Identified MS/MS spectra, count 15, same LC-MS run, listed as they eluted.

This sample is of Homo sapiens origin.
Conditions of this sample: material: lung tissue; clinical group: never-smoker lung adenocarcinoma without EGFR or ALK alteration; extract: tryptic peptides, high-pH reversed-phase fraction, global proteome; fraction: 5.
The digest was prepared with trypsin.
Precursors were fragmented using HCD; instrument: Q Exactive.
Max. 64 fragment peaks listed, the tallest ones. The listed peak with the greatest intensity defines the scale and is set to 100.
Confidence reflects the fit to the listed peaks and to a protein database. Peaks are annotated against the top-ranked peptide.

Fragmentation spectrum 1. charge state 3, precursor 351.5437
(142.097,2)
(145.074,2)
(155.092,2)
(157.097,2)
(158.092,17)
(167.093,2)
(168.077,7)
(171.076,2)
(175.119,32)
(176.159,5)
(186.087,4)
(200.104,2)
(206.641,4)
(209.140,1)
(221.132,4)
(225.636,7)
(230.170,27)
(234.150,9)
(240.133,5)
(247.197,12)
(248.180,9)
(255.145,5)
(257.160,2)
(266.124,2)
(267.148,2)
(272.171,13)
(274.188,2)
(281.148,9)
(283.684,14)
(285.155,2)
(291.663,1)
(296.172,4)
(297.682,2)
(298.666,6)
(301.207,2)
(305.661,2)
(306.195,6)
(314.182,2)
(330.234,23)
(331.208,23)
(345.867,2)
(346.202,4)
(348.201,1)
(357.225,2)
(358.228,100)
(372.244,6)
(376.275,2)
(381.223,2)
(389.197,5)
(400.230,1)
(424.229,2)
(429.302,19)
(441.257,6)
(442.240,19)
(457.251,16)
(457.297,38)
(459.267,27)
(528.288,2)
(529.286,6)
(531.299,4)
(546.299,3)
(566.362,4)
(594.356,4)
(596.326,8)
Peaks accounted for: 157.097 = int GV | 158.092 = y1-NH3 | 175.119 = y1 | 186.087 = int QG | 230.170 = intact tag | 257.160 = y2-NH3 | 266.124 = int HQ | 274.188 = y2 | 285.155 = int QGV | 297.682 = b3^2+ | 298.666 = y5^2+ | 314.182 = y3-NH3 | 330.234 = a1 | 331.208 = y3 | 345.867 = p-NH3^3+ | 348.201 = y6^2+ | 358.228 = b1 | 429.302 = a2 | 441.257 = y4-H2O | 442.240 = y4-NH3 | 457.297 = b2 | 459.267 = y4 | 566.362 = a3 | 594.356 = b3 | 596.326 = y5
Match: (tmt)-QVHQGVR
Est. probability: 99%
Error: +0.3 ppm
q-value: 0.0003
Order not shown by the fragments: none

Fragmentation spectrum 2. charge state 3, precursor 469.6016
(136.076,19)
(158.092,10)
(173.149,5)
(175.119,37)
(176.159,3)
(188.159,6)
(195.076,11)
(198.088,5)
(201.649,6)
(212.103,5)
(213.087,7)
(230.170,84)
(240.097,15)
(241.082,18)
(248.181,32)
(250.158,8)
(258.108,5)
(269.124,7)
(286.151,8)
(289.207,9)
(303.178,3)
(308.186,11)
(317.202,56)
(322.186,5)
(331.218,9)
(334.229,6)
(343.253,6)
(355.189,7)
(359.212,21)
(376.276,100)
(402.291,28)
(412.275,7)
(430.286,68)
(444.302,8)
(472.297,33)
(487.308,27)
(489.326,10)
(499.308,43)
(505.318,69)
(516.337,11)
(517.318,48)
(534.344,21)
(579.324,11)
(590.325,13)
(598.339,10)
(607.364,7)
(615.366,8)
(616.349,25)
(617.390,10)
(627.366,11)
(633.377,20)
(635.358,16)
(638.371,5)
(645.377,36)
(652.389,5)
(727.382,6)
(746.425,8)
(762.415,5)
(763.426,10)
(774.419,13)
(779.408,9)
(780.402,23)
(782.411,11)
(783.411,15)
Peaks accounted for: 230.170 = intact tag | 240.097 = int QE-H2O | 258.108 = int QE | 289.207 = a1 | 308.186 = y3-H2O^2+ | 317.202 = b1 | 376.276 = y1 | 402.291 = a2 | 412.275 = b2-H2O | 430.286 = b2 | 487.308 = y2-H2O | 489.326 = a3 | 499.308 = b3-H2O | 505.318 = y2 | 517.318 = b3 | 615.366 = y3-H2O | 616.349 = y3-NH3 | 627.366 = b4-H2O | 633.377 = y3 | 645.377 = b4 | 746.425 = a5 | 762.415 = y4 | 774.419 = b5
Match: (tmt)-SISQEQEK(tmt)
Est. probability: 99%
Error: +0.8 ppm
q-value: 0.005
Order not shown by the fragments: none

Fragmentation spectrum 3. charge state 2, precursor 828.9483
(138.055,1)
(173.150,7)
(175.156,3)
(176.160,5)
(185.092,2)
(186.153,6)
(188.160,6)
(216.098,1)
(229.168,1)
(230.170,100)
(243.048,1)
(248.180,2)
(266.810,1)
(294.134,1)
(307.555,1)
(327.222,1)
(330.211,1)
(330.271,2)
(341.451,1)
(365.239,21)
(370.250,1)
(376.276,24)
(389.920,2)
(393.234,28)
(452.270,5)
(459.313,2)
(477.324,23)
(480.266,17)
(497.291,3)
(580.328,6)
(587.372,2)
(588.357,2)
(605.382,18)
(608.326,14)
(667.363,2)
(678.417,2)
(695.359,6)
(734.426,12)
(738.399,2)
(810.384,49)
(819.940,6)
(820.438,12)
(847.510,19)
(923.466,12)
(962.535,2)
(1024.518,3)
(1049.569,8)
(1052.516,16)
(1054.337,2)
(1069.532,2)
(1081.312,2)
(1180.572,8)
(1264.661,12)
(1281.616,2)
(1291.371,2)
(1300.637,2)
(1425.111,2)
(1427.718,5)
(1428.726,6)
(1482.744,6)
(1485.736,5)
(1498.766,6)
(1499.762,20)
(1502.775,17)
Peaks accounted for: 216.098 = int SQ | 230.170 = intact tag | 365.239 = a1 | 376.276 = y1 | 393.234 = b1 | 452.270 = a2 | 459.313 = y2-H2O | 477.324 = y2 | 480.266 = b2 | 580.328 = a3 | 587.372 = y3-H2O | 588.357 = y3-NH3 | 605.382 = y3 | 608.326 = b3 | 667.363 = a4 | 695.359 = b4 | 734.426 = y4 | 810.384 = b5 | 819.940 = p-H2O^2+ | 820.438 = p-NH3^2+ | 847.510 = y5 | 923.466 = b6 | 962.535 = y6 | 1024.518 = a7 | 1049.569 = y7 | 1052.516 = b7 | 1180.572 = b8 | 1264.661 = y9 | 1281.616 = b9
Match: (tmt)-YSQSDLEQTK(tmt)
Est. probability: 99%
Error: +2.9 ppm
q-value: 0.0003
Order not shown by the fragments: none

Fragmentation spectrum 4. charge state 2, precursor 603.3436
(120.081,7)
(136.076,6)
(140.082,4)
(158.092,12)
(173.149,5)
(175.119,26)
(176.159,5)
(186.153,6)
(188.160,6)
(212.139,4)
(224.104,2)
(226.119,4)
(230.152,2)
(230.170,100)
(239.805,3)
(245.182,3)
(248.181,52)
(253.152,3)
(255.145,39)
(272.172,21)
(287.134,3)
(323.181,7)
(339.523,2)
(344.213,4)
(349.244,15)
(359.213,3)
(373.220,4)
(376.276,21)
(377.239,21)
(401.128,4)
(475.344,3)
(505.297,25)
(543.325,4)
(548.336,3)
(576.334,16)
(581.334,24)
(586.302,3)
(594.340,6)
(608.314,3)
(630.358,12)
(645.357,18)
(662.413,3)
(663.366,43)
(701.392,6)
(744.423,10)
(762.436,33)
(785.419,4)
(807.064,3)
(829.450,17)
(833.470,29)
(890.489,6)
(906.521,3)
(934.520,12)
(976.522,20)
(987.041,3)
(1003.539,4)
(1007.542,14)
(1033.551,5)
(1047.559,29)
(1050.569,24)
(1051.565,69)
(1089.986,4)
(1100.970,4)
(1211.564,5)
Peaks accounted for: 120.081 = F immonium | 158.092 = y1-NH3 | 175.119 = y1 | 230.170 = intact tag | 255.145 = y2-NH3 | 272.172 = y2 | 287.134 = int QAS | 349.244 = a1 | 373.220 = y3 | 377.239 = b1 | 505.297 = b2 | 543.325 = y5 | 548.336 = a3 | 576.334 = b3 | 594.340 = p-H2O^2+ | 630.358 = y6 | 645.357 = b4-H2O | 663.366 = b4 | 701.392 = y7 | 744.423 = b5-H2O | 762.436 = b5 | 829.450 = y8 | 833.470 = b6 | 906.521 = a7 | 934.520 = b7
Match: (tmt)-FQASVATPR
Est. probability: 99%
Error: -3.4 ppm
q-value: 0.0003
Order not shown by the fragments: none

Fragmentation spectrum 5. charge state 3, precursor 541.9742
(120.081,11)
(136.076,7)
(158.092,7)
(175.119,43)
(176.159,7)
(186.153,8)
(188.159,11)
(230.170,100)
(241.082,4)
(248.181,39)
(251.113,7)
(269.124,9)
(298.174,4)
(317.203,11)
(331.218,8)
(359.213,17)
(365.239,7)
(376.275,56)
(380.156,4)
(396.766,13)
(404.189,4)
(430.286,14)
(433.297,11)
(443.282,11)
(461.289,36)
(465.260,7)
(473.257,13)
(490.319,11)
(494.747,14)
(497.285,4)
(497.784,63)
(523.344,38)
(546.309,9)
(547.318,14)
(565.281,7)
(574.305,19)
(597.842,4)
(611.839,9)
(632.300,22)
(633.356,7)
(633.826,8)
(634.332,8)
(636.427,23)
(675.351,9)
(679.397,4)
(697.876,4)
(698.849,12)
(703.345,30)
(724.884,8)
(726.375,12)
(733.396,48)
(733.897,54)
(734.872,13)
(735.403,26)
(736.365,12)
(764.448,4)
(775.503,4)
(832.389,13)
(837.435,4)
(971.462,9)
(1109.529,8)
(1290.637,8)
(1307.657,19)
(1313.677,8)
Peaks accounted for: 120.081 = F immonium | 230.170 = intact tag | 331.218 = a1 | 359.213 = b1 | 376.275 = y1 | 396.766 = y4^2+ | 461.289 = y5^2+ | 473.257 = b2 | 494.747 = b6^2+ | 523.344 = y2 | 546.309 = a3 | 574.305 = b3 | 633.356 = y8^2+ | 636.427 = y3 | 675.351 = a4 | 703.345 = b4 | 775.503 = y4-NH3 | 832.389 = b5 | 971.462 = b6-NH3
Match: (tmt)-ENTEERLFK(tmt)
Est. probability: 99%
Error: -1.6 ppm
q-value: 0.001
Order not shown by the fragments: none

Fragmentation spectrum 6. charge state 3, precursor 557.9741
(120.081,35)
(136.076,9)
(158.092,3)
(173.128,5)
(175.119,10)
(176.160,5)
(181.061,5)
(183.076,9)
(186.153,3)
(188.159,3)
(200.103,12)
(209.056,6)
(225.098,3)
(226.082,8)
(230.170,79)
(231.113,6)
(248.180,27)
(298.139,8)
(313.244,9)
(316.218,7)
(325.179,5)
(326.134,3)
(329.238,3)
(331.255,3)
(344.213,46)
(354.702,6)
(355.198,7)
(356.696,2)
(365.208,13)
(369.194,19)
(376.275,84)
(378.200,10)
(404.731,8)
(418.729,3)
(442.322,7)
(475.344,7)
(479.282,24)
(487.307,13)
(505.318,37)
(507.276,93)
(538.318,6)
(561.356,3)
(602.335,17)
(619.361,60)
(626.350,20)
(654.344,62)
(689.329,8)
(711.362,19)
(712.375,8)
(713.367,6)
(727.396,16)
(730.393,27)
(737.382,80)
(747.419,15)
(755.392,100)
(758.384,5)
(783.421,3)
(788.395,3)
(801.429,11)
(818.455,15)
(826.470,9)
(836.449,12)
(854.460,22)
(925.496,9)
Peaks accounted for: 120.081 = F immonium | 136.076 = Y immonium | 200.103 = int AQ | 230.170 = intact tag | 316.218 = a1 | 344.213 = b1 | 365.208 = y4-H2O^2+ | 376.275 = y1 | 479.282 = a2 | 487.307 = y2-H2O | 505.318 = y2 | 507.276 = b2 | 602.335 = y3-NH3 | 619.361 = y3 | 626.350 = a3 | 654.344 = b3 | 727.396 = a4 | 730.393 = y4-NH3 | 737.382 = b4-H2O | 747.419 = y4 | 755.392 = b4 | 801.429 = y5-NH3 | 818.455 = y5 | 826.470 = a5 | 836.449 = b5-H2O | 854.460 = b5 | 925.496 = b6
Match: (tmt)-NYFTVAQNEK(tmt)
Est. probability: 99%
Error: -1.7 ppm
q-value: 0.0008
Order not shown by the fragments: none

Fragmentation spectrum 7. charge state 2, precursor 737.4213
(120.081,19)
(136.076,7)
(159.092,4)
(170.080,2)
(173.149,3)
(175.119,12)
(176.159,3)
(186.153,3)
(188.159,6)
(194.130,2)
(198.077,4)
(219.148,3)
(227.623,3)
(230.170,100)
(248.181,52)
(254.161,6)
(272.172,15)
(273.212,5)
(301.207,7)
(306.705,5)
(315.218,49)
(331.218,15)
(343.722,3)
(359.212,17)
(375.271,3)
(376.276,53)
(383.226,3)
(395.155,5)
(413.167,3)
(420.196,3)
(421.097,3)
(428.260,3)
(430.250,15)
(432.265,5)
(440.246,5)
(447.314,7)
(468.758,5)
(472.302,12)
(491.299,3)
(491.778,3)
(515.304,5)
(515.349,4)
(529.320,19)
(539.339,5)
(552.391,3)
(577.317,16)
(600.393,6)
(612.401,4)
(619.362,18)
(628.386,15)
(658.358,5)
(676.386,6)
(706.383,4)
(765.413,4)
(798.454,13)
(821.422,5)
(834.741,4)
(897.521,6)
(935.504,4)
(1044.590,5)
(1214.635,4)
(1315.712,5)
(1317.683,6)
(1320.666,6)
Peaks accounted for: 120.081 = F immonium | 136.076 = Y immonium | 230.170 = intact tag | 331.218 = a1 | 359.212 = b1 | 376.276 = y1 | 430.250 = b2 | 539.339 = y2 | 577.317 = b3 | 676.386 = b4 | 798.454 = y5 | 897.521 = y6 | 935.504 = b7 | 1044.590 = y7
Match: (tmt)-EAFVTSAYK(tmt)
Est. probability: 98%
Error: -0.0 ppm
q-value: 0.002
Order not shown by the fragments: T5-A7

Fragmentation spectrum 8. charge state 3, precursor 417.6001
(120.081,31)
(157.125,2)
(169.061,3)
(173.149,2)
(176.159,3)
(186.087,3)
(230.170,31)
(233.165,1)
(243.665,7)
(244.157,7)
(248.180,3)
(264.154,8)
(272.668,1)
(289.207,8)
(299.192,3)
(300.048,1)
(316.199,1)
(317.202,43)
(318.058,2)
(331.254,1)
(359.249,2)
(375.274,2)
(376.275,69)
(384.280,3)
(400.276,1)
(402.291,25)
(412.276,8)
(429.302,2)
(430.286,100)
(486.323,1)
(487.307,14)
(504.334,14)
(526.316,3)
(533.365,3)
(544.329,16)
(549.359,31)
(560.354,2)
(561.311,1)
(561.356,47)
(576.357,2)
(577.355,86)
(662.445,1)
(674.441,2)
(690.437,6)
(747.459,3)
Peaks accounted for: 120.081 = F immonium | 186.087 = int GQ | 230.170 = intact tag | 244.157 = y2-NH3^2+ | 272.668 = y3-NH3^2+ | 289.207 = a1 | 317.202 = b1 | 359.249 = y1-NH3 | 376.275 = y1 | 402.291 = a2 | 412.276 = b2-H2O | 430.286 = b2 | 486.323 = y2-H2O | 487.307 = y2-NH3 | 504.334 = y2 | 544.329 = y3-NH3 | 549.359 = a3 | 561.356 = y3 | 577.355 = b3 | 662.445 = a4 | 674.441 = y4 | 690.437 = b4 | 747.459 = b5
Match: (tmt)-SLFLGQK(tmt)
Est. probability: 99%
Error: -1.2 ppm
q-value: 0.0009
Order not shown by the fragments: none

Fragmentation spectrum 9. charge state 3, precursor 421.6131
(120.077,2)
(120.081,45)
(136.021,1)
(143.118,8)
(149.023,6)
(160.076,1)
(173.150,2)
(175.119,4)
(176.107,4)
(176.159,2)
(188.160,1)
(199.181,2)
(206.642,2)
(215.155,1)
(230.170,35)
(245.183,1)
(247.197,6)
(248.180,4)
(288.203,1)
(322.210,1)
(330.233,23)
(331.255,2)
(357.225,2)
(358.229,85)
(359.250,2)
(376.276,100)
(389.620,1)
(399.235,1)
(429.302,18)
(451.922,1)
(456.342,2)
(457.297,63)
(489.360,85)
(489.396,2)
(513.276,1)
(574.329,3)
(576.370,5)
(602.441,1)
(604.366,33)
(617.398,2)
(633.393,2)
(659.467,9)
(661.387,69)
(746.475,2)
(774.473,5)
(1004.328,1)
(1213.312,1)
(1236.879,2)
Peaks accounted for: 120.081 = F immonium | 230.170 = intact tag | 245.183 = y2^2+ | 330.233 = y4^2+ | 358.229 = b1 | 359.250 = y1-NH3 | 376.276 = y1 | 429.302 = a2 | 457.297 = b2 | 489.360 = y2 | 576.370 = a3 | 602.441 = y3 | 604.366 = b3 | 633.393 = a4 | 659.467 = y4 | 661.387 = b4 | 746.475 = a5 | 774.473 = b5
Match: (tmt)-QVFGILK(tmt)
Est. probability: 99%
Error: +0.9 ppm
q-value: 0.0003
Order not shown by the fragments: none

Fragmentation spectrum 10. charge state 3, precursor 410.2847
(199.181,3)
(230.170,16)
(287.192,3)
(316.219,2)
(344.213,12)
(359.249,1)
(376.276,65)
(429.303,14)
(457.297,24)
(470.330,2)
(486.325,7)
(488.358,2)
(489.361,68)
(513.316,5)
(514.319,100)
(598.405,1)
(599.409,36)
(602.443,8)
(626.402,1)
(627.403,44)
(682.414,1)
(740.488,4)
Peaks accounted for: 230.170 = intact tag | 287.192 = b1 | 316.219 = a2 | 344.213 = b2 | 359.249 = y1-NH3 | 376.276 = y1 | 429.303 = a3 | 457.297 = b3 | 486.325 = a4 | 489.361 = y2 | 514.319 = b4 | 599.409 = a5 | 602.443 = y3 | 627.403 = b5 | 740.488 = b6
Match: (tmt)-GGLGLILK(tmt)
Est. probability: 99%
Error: +0.2 ppm
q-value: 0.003
Order not shown by the fragments: none

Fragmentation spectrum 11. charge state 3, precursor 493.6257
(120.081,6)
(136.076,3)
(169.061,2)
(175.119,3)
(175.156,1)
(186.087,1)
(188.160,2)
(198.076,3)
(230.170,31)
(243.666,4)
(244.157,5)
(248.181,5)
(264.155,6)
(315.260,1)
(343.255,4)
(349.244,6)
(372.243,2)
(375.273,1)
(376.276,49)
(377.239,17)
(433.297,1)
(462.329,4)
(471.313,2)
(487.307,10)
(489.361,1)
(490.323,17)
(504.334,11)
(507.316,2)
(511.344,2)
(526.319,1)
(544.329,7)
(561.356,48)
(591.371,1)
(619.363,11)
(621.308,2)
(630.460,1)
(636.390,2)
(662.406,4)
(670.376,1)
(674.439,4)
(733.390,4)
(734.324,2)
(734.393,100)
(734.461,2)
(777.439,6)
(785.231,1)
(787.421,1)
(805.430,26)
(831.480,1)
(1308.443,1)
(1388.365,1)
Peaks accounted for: 120.081 = F immonium | 186.087 = int GQ | 230.170 = intact tag | 244.157 = y2-NH3^2+ | 349.244 = a1 | 376.276 = y1 | 377.239 = b1 | 462.329 = a2 | 487.307 = y2-NH3 | 490.323 = b2 | 504.334 = y2 | 544.329 = y3-NH3 | 561.356 = y3 | 591.371 = a3 | 619.363 = b3 | 674.439 = y4 | 734.393 = b4 | 777.439 = a5 | 787.421 = b5-H2O | 805.430 = b5
Match: (tmt)-FLEDALGQK(tmt)
Est. probability: 99%
Error: +0.4 ppm
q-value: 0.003
Order not shown by the fragments: none

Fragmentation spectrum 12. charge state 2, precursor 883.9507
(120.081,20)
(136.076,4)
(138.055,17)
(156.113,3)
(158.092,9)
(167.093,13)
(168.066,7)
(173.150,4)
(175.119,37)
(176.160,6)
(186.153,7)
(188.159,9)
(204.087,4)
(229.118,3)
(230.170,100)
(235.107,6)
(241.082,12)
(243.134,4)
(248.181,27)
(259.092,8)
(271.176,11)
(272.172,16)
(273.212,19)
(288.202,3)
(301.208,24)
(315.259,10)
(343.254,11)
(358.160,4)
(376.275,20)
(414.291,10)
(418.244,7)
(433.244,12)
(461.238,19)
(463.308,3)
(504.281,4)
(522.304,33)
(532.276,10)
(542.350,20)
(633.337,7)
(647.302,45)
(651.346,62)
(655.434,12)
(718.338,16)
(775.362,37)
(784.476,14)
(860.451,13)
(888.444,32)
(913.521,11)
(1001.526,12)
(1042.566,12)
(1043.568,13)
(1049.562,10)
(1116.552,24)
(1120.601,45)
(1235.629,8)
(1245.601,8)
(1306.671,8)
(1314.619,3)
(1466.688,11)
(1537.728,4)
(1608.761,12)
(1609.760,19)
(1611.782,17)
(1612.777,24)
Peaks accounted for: 120.081 = F immonium | 158.092 = y1-NH3 | 175.119 = y1 | 229.118 = int LD | 230.170 = intact tag | 235.107 = int SF | 271.176 = y2-NH3 | 273.212 = a1 | 288.202 = y2 | 301.208 = b1 | 358.160 = int LDE | 418.244 = y3-NH3 | 433.244 = a2 | 461.238 = b2 | 504.281 = a3 | 522.304 = y4 | 532.276 = b3 | 633.337 = y5-H2O | 647.302 = b4 | 651.346 = y5 | 718.338 = b5 | 775.362 = b6 | 860.451 = a7 | 888.444 = b7 | 1001.526 = b8 | 1049.562 = y9 | 1116.552 = b9 | 1120.601 = y10 | 1235.629 = y11 | 1245.601 = b10 | 1306.671 = y12 | 1314.619 = b11-H2O | 1466.688 = y13
Match: (tmt)-AC(cam)ADAGLLDESFLR
Est. probability: 99%
Error: -0.2 ppm
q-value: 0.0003
Order not shown by the fragments: S11-F12

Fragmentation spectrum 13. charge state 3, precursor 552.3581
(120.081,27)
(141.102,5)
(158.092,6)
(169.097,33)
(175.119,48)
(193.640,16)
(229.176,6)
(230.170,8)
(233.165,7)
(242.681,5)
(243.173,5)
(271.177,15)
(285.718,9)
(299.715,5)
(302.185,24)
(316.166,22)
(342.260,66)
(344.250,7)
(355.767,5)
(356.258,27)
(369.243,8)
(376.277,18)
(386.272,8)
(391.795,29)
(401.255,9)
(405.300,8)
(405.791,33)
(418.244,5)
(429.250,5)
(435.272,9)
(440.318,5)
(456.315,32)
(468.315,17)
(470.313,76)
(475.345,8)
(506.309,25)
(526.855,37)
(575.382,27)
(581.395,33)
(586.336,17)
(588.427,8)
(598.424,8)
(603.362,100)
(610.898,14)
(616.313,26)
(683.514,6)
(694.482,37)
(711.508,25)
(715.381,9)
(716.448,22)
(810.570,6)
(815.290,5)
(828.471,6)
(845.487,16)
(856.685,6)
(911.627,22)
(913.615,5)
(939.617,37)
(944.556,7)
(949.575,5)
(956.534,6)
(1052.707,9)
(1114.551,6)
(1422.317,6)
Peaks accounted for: 120.081 = F immonium | 141.102 = int PA-CO | 158.092 = y1-NH3 | 169.097 = int PA | 175.119 = y1 | 193.640 = b1^2+ | 230.170 = intact tag | 243.173 = b2^2+ | 271.177 = y2-NH3 | 299.715 = b3^2+ | 302.185 = y5^2+ | 316.166 = int PAF | 356.258 = b4^2+ | 386.272 = b1 | 405.791 = b5^2+ | 418.244 = y3-NH3 | 429.250 = int LPAF | 435.272 = y3 | 468.315 = b2-NH3 | 470.313 = b6^2+ | 506.309 = y4 | 526.855 = b7^2+ | 575.382 = b8^2+ | 581.395 = b3-NH3 | 586.336 = y5-NH3 | 598.424 = b3 | 603.362 = y5 | 610.898 = b9^2+ | 683.514 = a4 | 694.482 = b4-NH3 | 711.508 = b4 | 716.448 = y6 | 810.570 = b5 | 845.487 = y7 | 911.627 = a6 | 939.617 = b6 | 944.556 = y8 | 1052.707 = b7
Match: (tmt)-RVLLVELPAFLR
Est. probability: 99%
Error: +1.7 ppm
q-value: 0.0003
Order not shown by the fragments: F10-L11
Probable second peptide in the scan: (tmt)-EQEVLQLLVK(tmt), charge 3, m/z 553.01; its peaks: 376.277 = y1 | 475.345 = y2 | 588.427 = y3 | 616.313 = b3 | 715.381 = b4 | 828.471 = b5

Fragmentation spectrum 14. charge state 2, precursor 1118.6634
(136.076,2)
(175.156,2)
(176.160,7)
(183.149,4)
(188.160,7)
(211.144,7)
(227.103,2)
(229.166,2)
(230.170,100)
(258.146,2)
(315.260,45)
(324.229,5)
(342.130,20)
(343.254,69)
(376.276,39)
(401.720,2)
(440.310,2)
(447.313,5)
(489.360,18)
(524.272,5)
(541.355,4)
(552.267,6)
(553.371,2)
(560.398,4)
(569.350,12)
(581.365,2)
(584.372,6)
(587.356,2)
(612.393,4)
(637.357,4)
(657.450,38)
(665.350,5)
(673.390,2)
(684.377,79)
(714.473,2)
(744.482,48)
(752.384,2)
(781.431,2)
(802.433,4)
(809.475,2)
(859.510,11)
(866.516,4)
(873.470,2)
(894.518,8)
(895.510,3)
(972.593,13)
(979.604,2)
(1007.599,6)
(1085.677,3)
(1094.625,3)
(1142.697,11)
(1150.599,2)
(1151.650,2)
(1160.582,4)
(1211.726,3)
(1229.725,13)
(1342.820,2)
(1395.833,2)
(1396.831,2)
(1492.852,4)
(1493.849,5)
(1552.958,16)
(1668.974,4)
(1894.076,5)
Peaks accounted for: 183.149 = int PL-CO | 211.144 = int PL | 227.103 = int PE | 230.170 = intact tag | 258.146 = int LSG | 315.260 = a1 | 324.229 = int PLL | 342.130 = int PED | 343.254 = b1 | 376.276 = y1 | 440.310 = b2 | 489.360 = y2 | 541.355 = a3 | 552.267 = int PEDPL | 560.398 = y3 | 569.350 = b3 | 581.365 = int PLLSGL | 657.450 = y4 | 665.350 = int PEDPLL | 684.377 = b4 | 744.482 = y5 | 781.431 = b5 | 859.510 = y6 | 866.516 = a6 | 894.518 = b6 | 972.593 = y7 | 979.604 = a7 | 1007.599 = b7 | 1085.677 = y8 | 1094.625 = b8 | 1142.697 = y9 | 1151.650 = b9 | 1211.726 = y10-H2O | 1229.725 = y10 | 1342.820 = y11 | 1492.852 = b12 | 1493.849 = b12 isotope | 1552.958 = y13 | 1894.076 = y16
Match: (tmt)-LPEDPLLSGLLDSPALK(tmt)
Est. probability: 99%
Error: -0.4 ppm
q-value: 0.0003
Order not shown by the fragments: none

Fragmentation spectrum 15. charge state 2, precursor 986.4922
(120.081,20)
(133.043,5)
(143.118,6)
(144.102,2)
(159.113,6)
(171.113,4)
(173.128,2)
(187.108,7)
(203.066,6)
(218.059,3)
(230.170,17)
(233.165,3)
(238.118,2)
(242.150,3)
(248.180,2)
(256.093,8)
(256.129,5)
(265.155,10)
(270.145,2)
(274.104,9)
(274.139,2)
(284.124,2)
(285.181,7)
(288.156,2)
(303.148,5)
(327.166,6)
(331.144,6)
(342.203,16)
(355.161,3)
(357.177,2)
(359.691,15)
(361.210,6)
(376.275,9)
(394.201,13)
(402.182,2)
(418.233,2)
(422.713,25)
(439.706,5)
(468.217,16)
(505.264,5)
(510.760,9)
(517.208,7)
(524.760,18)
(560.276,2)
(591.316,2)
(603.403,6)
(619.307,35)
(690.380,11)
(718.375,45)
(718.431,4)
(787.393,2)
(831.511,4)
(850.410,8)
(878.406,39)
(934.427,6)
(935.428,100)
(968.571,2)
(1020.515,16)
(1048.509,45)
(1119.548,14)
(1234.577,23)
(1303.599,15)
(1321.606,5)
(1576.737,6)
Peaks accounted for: 120.081 = F immonium | 133.043 = C(cam) immonium | 143.118 = int GI-CO | 159.113 = int SV-CO | 171.113 = int GI | 187.108 = int SV | 203.066 = int DS | 218.059 = int C(cam)G | 230.170 = intact tag | 242.150 = int GIA | 256.093 = int ADS-H2O | 256.129 = int SVS-H2O | 265.155 = y2 | 270.145 = int SSI-H2O | 274.104 = int ADS | 274.139 = int SVS | 288.156 = int SSI | 331.144 = int C(cam)GI | 357.177 = int GIAD | 361.210 = b1 | 402.182 = int C(cam)GIA | 418.233 = b2 | 505.264 = b3 | 591.316 = a4 | 619.307 = b4 | 690.380 = a5 | 718.375 = b5 | 850.410 = a6 | 878.406 = b6 | 935.428 = b7 | 1020.515 = a8 | 1048.509 = b8 | 1119.548 = b9 | 1234.577 = b10 | 1303.599 = b11-H2O | 1321.606 = b11 | 1576.737 = b14-H2O
Match: (tmt)-MGSNVC(cam)GIADSVSSIFV
Est. probability: 99%
Error: +2.7 ppm
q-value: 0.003
Order not shown by the fragments: V12-I15, F16-V17